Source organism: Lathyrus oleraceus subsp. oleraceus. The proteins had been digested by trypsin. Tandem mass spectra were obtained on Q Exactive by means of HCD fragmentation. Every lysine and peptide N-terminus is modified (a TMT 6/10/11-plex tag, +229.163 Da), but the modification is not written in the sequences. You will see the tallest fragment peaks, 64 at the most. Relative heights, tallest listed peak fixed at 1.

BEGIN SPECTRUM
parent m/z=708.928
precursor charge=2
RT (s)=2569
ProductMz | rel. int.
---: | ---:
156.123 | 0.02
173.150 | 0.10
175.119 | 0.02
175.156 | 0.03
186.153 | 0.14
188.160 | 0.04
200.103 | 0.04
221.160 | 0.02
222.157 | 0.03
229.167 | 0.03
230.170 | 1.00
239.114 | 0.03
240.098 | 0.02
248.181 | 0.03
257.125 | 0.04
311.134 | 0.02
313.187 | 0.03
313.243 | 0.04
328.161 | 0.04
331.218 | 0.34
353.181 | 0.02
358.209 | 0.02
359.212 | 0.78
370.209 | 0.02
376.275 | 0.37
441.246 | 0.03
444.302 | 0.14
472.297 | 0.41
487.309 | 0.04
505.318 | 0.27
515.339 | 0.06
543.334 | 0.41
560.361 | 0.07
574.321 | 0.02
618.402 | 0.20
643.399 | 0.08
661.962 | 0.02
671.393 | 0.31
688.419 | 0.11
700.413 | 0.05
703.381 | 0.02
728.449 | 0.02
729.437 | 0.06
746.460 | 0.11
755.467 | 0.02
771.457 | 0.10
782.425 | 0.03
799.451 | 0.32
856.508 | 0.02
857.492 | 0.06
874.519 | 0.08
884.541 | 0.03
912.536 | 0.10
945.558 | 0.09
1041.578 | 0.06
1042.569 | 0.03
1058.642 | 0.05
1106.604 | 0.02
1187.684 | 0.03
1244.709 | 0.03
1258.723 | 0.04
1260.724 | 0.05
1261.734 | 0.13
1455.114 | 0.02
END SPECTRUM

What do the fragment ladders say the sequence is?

Precursor m/z = 708.928, charge = 2+, neutral mass = 1415.841 Da.

y series, C-terminal residue first, counted from water plus a proton (19.018):
y1 376.275: +357.257 = K(+229.16)
y2 505.318: +129.043 = E
y3 618.402: +113.084 = L/I
y4 746.460: +128.058 = Q
y5 874.519: +128.059 = Q
y6 945.558: +71.039 = A
y7 1058.642: +113.084 = L/I
Intact peptide (MH+) less the final y ion: 358.21 = E with the terminal +229.16

b ladder from the N-terminus, baseline proton = 1.007:
b1 359.212: +358.205 = E with the terminal +229.16
b2 472.297: +113.085 = L/I
b3 543.334: +71.037 = A
b4 671.393: +128.059 = Q
b5 799.451: +128.058 = Q
b6 912.536: +113.085 = L/I
b7 1041.578: +129.042 = E
Subtracting water and the last b ion from MH+: 357.26 = K(+229.16)

Matched to ELAQQIEK, 1415.839 Da calc. The ladders do not distinguish L from I.

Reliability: 0.99
Peak labels: internal AQ (200.103), tag ion (230.170), internal QQ (257.125), internal LAQ (313.187), internal AQQ (328.161), a1 (331.218), b1 (359.212), internal QQI (370.209), y1 (376.275), internal LAQQ (441.246), a2 (444.302), b2 (472.297), y2-H2O (487.309), y2 (505.318), a3 (515.339), b3 (543.334), y3 (618.402), a4 (643.399), b4 (671.393), precursor-NH3^2 (700.413), y4-H2O (728.449), y4-NH3 (729.437), y4 (746.460), a5 (771.457), b5-NH3 (782.425), b5 (799.451), y5-H2O (856.508), y5-NH3 (857.492), y5 (874.519), a6 (884.541), b6 (912.536), y6 (945.558), b7 (1041.578), y7 (1058.642)